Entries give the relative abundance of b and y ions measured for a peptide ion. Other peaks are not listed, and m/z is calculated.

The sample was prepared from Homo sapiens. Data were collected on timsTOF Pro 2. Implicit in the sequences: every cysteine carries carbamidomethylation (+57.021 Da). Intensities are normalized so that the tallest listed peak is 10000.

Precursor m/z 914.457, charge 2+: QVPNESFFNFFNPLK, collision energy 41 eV
228.134 | 10000 [b2] / 260.197 | 6304 [y2] / 325.187 | 6787 [b3] / 357.250 | 2061 [y3] / 471.293 | 5093 [y4] /
568.273 | 3394 [b5] / 618.361 | 5093 [y5] / 655.305 | 6060 [b6] / 765.429 | 6426 [y6] / 802.373 | 4788 [b7] /
879.472 | 4971 [y7] / 949.441 | 3757 [b8] / 1026.541 | 5093 [y8] / 1173.609 | 4121 [y9] / 1260.641 | 3030 [y10] /
1389.684 | 3577 [y11] / 1471.664 | 3516 [b12] / 1600.779 | 3999 [y13]

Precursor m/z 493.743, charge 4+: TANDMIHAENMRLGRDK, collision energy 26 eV
438.248 | 6421 [y7^2] / 495.269 | 5635 [y8^2] / 559.790 | 3406 [y9^2] / 595.309 | 3711 [y10^2] / 663.838 | 10000 [y11^2] /
720.380 | 5938 [y12^2] / 785.901 | 4585 [y13^2] / 843.414 | 3582 [y14^2] / 854.383 | 3406 [b8]

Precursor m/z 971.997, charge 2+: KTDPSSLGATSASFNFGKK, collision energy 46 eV
345.177 | 6836 [b3] / 729.378 | 10000 [b7] / 827.441 | 8877 [y7] / 1086.558 | 7144 [y10] / 1116.553 | 1632 [b12] /
1157.595 | 7349 [y11] / 1214.616 | 9390 [y12]

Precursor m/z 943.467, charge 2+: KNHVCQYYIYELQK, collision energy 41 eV
275.171 | 8760 [y2] / 380.204 | 7603 [b3] / 388.255 | 4629 [y3] / 517.298 | 10000 [y4] / 680.361 | 3884 [y5] /
793.445 | 7192 [y6] / 956.509 | 6035 [y7] / 1206.572 | 3140 [b9] / 1407.661 | 6777 [y10]